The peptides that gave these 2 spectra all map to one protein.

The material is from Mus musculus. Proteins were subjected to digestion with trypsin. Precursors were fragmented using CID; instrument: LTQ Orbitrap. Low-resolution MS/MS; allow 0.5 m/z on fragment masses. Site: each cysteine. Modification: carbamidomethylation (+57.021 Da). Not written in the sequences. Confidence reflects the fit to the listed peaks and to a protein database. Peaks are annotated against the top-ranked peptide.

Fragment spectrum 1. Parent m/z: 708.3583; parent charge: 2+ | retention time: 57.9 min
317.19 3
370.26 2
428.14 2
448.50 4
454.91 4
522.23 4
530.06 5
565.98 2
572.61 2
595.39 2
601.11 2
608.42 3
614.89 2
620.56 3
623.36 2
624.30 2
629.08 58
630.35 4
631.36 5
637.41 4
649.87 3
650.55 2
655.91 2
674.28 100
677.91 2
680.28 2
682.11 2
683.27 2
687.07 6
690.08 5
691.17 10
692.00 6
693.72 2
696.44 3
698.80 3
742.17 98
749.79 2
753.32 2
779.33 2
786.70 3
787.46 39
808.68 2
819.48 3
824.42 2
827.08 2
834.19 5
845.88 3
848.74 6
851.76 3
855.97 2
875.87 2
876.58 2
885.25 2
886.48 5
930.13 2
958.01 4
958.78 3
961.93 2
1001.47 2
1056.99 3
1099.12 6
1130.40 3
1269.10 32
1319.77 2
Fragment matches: {"317.19": "y3", "530.06": "b4", "629.08": "b5", "630.35": "y11²⁺", "674.28": "y6", "742.17": "b6", "787.46": "y7", "886.48": "y8", "1001.47": "y9", "1130.40": "y10"}
Candidate sequences:
* (carb)-LEEDVLPEMGIK, 0.90

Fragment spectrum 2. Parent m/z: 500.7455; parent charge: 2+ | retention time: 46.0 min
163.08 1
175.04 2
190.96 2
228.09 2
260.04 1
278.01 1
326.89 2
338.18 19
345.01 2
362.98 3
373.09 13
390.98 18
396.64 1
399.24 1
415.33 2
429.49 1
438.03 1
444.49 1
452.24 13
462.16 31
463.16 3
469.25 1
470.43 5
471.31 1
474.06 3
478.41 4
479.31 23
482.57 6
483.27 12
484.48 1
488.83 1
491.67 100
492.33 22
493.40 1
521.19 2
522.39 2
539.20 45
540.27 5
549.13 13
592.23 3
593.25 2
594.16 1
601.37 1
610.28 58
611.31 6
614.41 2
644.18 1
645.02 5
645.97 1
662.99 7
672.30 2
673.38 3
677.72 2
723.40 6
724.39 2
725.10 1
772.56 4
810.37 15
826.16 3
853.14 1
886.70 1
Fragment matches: {"190.96": "b1", "338.18": "y2", "373.09": "b3-H2O", "390.98": "b3", "452.24": "y3", "462.16": "b4", "463.16": "b4 isotope", "491.67": "precursor-H2O²⁺", "539.20": "y4", "540.27": "y4 isotope", "549.13": "b5", "592.23": "y5-H2O", "610.28": "y5", "611.31": "y5 isotope", "723.40": "y6", "724.39": "y6 isotope", "810.37": "y7", "826.16": "b7"}
Candidate sequences:
* (carb)-FSIASNYR, 0.90

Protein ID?
Serine protease inhibitor A3K (Serpina3k, P07759).

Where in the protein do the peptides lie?
FSIASNYR (315-322), LEEDVLPEMGIK (323-334).

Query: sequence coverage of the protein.
20 of the 418 residues, or 5%.